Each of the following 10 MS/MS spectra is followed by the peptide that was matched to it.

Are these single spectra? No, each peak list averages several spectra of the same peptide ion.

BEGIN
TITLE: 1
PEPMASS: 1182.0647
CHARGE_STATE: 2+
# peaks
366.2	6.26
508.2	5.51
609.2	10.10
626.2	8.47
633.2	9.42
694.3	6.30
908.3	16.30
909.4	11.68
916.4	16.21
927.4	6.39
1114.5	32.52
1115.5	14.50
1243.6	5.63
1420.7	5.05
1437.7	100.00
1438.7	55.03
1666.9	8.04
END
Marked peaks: 633.2 [y6]; 916.4 [y9]; 1114.5 [y11]; 1243.6 [y12]; 1437.7 [y14]; 1666.9 [y17]; 626.2 [b7]; 1420.7 [y14-NH3]; 609.2 [b7-NH3]; 908.3 [b11-H2O]; 1115.5 [y11 13C]; 1438.7 [y14 13C]
Shortlist:
* TNPGNAAAASAPPEPTPSVNGEASR | 90%
Calculated monoisotopic mass: 2362.1149 Da
Intensity explained: 89%
Residues whose order the peaks leave open: T1-A7, A9-A11, P15-T16, P17-V19, N20-R25

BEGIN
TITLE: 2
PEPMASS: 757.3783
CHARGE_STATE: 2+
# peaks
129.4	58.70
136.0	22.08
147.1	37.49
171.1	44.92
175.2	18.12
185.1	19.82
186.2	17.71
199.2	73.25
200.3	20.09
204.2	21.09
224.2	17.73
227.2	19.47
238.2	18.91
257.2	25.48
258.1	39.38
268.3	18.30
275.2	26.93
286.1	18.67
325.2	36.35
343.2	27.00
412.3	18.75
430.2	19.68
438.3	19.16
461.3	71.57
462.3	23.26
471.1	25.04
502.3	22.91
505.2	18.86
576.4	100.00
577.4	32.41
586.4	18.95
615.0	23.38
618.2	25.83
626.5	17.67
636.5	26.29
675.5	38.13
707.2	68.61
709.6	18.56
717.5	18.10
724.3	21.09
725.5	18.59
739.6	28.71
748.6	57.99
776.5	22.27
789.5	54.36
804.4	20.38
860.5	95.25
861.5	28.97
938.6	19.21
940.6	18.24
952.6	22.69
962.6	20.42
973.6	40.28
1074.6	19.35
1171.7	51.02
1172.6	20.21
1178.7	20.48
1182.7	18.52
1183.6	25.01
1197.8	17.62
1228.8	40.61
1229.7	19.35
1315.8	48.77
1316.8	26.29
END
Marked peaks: 147.1 [y1]; 275.2 [y2]; 461.3 [y4]; 576.4 [y5]; 675.5 [y6]; 789.5 [y7]; 860.5 [y8]; 973.6 [y9]; 1074.6 [y10]; 1171.7 [y11]; 586.4 [y11^2]; 1228.8 [y12]; 615.0 [y12^2]; 1315.8 [y13]; 707.2 [y14^2]; 199.2 [b2]; 286.1 [b3]; 343.2 [b4]; 938.6 [b10]; 257.2 [y2-H2O]; 268.3 [b3-H2O]; 325.2 [b4-H2O]; 636.5 [b7-H2O]; 171.1 [a2]; 258.1 [a3]; 412.3 [a5]; 626.5 [a7]; 748.6 [precursor-H2O^2]; 462.3 [y4 13C]; 577.4 [y5 13C]; 861.5 [y8 13C]; 1172.6 [y11 13C]; 1229.7 [y12 13C]; 1316.8 [y13 13C]
Shortlist:
* TPSGPTLANVN[Deamidated]GEQK | 99%
Calculated monoisotopic mass: 1512.7420 Da
Intensity explained: 67%
Residues whose order the peaks leave open: G12-E13

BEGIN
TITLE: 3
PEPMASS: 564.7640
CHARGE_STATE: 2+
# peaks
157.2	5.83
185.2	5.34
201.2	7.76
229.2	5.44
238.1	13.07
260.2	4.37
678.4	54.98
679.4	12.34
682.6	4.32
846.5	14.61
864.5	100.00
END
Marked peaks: 678.4 [y6]; 864.5 [y7]; 846.5 [y7-H2O]; 679.4 [y6 13C]
Shortlist:
* TYWTLDDSK | 90%
Calculated monoisotopic mass: 1127.5135 Da
Intensity explained: 80%
Residues whose order the peaks leave open: T1-Y2, T4-K9

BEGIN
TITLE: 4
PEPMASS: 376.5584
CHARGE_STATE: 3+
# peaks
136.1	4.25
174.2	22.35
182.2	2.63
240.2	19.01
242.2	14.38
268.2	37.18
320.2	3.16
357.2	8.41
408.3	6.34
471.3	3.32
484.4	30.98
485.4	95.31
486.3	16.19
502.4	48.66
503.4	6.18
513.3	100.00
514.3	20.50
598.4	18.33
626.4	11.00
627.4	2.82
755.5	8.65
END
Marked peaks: 502.4 [y4]; 513.3 [b4]; 626.4 [b5]; 755.5 [b6]; 242.2 [y2-H2O]; 268.2 [b2-NH3]; 598.4 [y5-NH3 or a5]; 503.4 [y4 13C]; 514.3 [b4 13C]; 627.4 [b5 13C]
Shortlist:
* RQPMIELLK | 99%
Calculated monoisotopic mass: 1126.6533 Da
Intensity explained: 56%
Residues whose order the peaks leave open: R1-M4, L7-K9

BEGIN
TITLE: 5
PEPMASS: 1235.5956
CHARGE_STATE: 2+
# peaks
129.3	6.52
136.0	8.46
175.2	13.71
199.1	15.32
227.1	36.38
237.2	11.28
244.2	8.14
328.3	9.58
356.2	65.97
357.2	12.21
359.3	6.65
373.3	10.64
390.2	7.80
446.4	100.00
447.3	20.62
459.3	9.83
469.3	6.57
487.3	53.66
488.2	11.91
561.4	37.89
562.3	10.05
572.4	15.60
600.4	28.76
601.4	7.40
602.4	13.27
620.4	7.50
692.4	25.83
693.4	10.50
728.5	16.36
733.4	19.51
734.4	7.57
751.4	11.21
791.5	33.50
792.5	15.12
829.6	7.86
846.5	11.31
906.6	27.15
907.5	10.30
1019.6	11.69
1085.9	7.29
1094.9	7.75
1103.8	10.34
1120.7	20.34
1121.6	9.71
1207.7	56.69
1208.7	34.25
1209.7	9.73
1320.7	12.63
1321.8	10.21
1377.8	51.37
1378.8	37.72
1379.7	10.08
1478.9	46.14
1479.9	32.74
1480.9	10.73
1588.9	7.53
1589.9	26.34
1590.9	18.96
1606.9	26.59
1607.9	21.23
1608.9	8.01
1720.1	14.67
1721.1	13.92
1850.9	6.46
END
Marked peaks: 175.2 [y1]; 359.3 [y3]; 446.4 [y4]; 561.4 [y5]; 692.4 [y6]; 791.5 [y7]; 906.6 [y8]; 1019.6 [y9]; 1120.7 [y10]; 1207.7 [y11]; 1320.7 [y12]; 1377.8 [y13]; 1478.9 [y14]; 1606.9 [y15]; 1720.1 [y16]; 1850.9 [y17]; 1103.8 [y20^2]; 620.4 [b5]; 751.4 [b6]; 1588.9 [y15-H2O]; 1589.9 [y15-NH3]; 1094.9 [y20-H2O^2]; 602.4 [b5-H2O]; 733.4 [b6-H2O]; 846.5 [b7-H2O]; 237.2 [a2]; 447.3 [y4 13C]; 562.3 [y5 13C]; 693.4 [y6 13C]; 734.4 [b6-H2O 13C]; 792.5 [y7 13C]; 907.5 [y8 13C]; 1121.6 [y10 13C]; 1208.7 [y11 13C]; 1321.8 [y12 13C]; 1378.8 [y13 13C]; 1479.9 [y14 13C]; 1590.9 [y15-NH3 13C]; 1607.9 [y15 13C]; 1721.1 [y16 13C]
Shortlist:
* TYPEEMIQTGISTIDVMN[Deamidated]SIAR | 99%
Calculated monoisotopic mass: 2469.1767 Da
Intensity explained: 69%
Residues whose order the peaks leave open: T1-Y2, P3-E5, I20-A21

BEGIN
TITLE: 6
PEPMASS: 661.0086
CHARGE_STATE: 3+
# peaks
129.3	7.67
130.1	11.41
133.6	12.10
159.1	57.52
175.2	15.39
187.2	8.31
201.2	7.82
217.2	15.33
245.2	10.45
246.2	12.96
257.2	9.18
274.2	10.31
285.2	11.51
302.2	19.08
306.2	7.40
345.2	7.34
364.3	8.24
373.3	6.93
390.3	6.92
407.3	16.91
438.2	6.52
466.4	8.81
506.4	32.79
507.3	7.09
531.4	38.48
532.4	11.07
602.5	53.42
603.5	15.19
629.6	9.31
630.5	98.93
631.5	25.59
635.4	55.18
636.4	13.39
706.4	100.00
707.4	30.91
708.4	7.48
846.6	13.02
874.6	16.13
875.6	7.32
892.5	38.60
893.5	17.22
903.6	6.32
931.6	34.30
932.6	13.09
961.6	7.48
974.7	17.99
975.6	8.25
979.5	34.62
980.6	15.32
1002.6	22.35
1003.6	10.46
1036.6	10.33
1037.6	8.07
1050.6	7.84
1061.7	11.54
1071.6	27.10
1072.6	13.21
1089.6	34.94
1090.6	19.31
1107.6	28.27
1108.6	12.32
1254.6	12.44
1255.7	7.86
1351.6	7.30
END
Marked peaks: 175.2 [y1]; 306.2 [y2]; 407.3 [y3]; 506.4 [y4]; 635.4 [y5]; 706.4 [y6]; 892.5 [y7]; 979.5 [y8]; 1050.6 [y9]; 1107.6 [y10]; 1254.6 [y11]; 1351.6 [y12]; 531.4 [b4]; 630.5 [b5]; 364.3 [b6^2]; 874.6 [b7]; 931.6 [b8]; 466.4 [b8^2]; 1002.6 [b9]; 1089.6 [b10]; 390.3 [y3-NH3]; 961.6 [y8-H2O]; 1071.6 [b10-H2O]; 629.6 [b11-H2O^2]; 129.3 [a1]; 602.5 [a5]; 846.6 [a7]; 159.1 [W immonium]; 507.3 [y4 13C]; 532.4 [b4 13C]; 631.5 [b5 13C]; 636.4 [y5 13C]; 707.4 [y6 13C]; 875.6 [b7 13C]; 893.5 [y7 13C]; 932.6 [b8 13C]; 980.6 [y8 13C]; 1003.6 [b9 13C]; 1072.6 [b10-H2O 13C]; 1090.6 [b10 13C]; 1108.6 [y10 13C]; 1255.7 [y11 13C]
Shortlist:
* RFINVPFGASWAEVTMR | 99%
Calculated monoisotopic mass: 1980.0040 Da
Intensity explained: 81%
Residues whose order the peaks leave open: R1-N4

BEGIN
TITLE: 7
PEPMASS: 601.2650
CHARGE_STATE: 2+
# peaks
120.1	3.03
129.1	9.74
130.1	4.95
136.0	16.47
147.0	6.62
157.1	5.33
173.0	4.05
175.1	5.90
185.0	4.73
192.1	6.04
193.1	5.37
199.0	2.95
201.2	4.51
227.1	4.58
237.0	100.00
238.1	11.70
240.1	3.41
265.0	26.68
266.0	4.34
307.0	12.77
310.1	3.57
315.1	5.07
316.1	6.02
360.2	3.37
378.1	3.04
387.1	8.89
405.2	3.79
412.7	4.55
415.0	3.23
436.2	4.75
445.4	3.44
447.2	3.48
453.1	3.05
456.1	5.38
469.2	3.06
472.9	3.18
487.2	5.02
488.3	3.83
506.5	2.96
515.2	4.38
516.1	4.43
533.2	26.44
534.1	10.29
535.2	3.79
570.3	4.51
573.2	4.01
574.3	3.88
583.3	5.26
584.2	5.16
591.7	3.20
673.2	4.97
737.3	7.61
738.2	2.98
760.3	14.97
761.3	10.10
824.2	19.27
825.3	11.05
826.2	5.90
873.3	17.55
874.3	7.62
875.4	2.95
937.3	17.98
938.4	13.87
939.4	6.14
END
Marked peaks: 147.0 [y1]; 307.0 [y2]; 436.2 [y3]; 533.2 [y4]; 737.3 [y6]; 824.2 [y7]; 937.3 [y8]; 265.0 [b2]; 378.1 [b3]; 129.1 [y1-H2O]; 515.2 [y4-H2O]; 516.1 [y4-NH3]; 447.2 [b4-H2O]; 237.0 [a2]; 136.0 [Y immonium]; 534.1 [y4 13C]; 738.2 [y6 13C]; 825.3 [y7 13C]
Shortlist:
* TYLSGM[Oxidation]PEC[Carbamidomethyl]K | 99%
Calculated monoisotopic mass: 1200.5155 Da
Intensity explained: 53%
Residues whose order the peaks leave open: T1-Y2, G5-M6

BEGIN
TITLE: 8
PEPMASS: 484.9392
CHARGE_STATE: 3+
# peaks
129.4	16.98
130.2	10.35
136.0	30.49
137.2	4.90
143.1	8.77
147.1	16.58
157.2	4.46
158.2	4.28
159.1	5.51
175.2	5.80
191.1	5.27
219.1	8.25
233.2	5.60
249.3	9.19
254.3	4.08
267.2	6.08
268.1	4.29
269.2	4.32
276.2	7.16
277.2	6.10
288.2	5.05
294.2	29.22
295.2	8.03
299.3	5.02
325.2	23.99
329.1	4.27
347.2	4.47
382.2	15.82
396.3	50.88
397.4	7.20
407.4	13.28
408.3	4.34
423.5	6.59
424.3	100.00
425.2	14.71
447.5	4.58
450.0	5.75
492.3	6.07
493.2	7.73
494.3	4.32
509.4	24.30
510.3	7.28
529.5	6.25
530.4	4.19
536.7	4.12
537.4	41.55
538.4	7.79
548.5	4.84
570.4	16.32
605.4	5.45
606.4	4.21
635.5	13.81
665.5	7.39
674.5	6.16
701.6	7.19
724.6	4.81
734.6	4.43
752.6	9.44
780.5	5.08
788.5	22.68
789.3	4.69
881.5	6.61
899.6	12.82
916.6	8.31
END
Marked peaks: 147.1 [y1]; 294.2 [y2]; 407.4 [y3]; 570.4 [y4]; 701.6 [y5]; 788.5 [y6]; 916.6 [y7]; 254.3 [b2]; 325.2 [b3]; 424.3 [b4]; 537.4 [b5]; 665.5 [b6]; 752.6 [b7]; 276.2 [y2-H2O]; 899.6 [y7-NH3]; 396.3 [a4]; 509.4 [a5]; 136.0 [Y immonium]; 408.3 [y3 13C]; 425.2 [b4 13C]; 538.4 [b5 13C]
Shortlist:
* RPAVIQSMYIFK | 99%
Calculated monoisotopic mass: 1451.7959 Da
Intensity explained: 62%
Residues whose order the peaks leave open: R1-P2

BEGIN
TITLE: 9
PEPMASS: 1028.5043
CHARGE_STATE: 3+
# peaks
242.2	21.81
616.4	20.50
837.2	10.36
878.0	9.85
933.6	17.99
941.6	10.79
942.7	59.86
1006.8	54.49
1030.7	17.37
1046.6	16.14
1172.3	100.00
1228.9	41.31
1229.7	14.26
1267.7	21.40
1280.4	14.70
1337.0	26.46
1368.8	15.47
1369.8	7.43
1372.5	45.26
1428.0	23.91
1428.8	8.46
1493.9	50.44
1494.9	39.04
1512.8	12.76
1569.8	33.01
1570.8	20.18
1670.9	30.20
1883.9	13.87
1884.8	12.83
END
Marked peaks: 1267.7 [y11]; 1368.8 [y12]; 1512.8 [y14]; 1569.8 [y15]; 1670.9 [y16]; 1883.9 [y19]; 942.7 [y19^2]; 1006.8 [y20^2]; 1172.3 [y23^2]; 1228.9 [y24^2]; 1337.0 [y26^2]; 1372.5 [y27^2]; 1428.0 [y28-NH3^2]; 941.6 [b9-H2O]; 933.6 [y19-H2O^2 or y8-NH3]; 1369.8 [y12 13C]; 1570.8 [y15 13C]; 1884.8 [y19 13C]
Shortlist:
* VIQADTLSMIQGGVTGGSTTSETSC[Carbamidomethyl]EAVRK | 90%
Calculated monoisotopic mass: 3082.4911 Da
Intensity explained: 71%
Source protein: Indole-3-acetaldehyde oxidase (AO2, O23888)
Residues: 1082-1111
Species: Zea mays
Residues whose order the peaks leave open: V1-Q3, D5-T6, S8-I10, G12-V14, G17-S18, T20-K30

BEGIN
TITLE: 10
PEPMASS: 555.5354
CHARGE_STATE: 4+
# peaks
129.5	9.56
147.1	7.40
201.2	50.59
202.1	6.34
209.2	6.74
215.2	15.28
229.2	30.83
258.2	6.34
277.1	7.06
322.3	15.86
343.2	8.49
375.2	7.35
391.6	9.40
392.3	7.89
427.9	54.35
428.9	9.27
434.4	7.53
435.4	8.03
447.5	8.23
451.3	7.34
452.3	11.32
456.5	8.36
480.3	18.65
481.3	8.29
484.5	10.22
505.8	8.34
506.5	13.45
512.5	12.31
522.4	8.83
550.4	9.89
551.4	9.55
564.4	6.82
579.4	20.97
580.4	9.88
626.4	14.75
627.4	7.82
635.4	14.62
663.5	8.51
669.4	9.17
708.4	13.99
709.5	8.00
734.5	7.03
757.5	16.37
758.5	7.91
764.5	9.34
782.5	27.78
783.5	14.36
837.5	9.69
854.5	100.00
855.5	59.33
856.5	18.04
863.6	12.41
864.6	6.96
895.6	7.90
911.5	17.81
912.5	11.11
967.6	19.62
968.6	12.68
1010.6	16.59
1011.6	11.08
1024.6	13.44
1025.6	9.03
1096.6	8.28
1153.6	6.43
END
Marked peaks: 147.1 [y1]; 375.2 [y3]; 512.5 [y4]; 626.4 [y5]; 757.5 [y6]; 854.5 [y7]; 427.9 [y7^2]; 967.6 [y8]; 484.5 [y8^2]; 1096.6 [y9]; 229.2 [b2]; 550.4 [b5]; 663.5 [b6]; 734.5 [b7]; 863.6 [b8]; 1010.6 [b9]; 505.8 [b9^2]; 258.2 [y2-H2O]; 837.5 [y7-NH3]; 201.2 [a2]; 522.4 [a5]; 635.4 [a6]; 627.4 [y5 13C]; 758.5 [y6 13C]; 855.5 [y7 13C]; 864.6 [b8 13C]; 968.6 [y8 13C]; 1011.6 [b9 13C]
Shortlist:
* VEIAHIAEM[Oxidation]IELPMNHVEK | 99%
Calculated monoisotopic mass: 2218.1126 Da
Intensity explained: 57%
Residues whose order the peaks leave open: V1-E2, I3-H5, V17-E18

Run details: The specimen is from Zea mays. Fragmentation was done with HCD. Fragment tolerance: 0.5 m/z.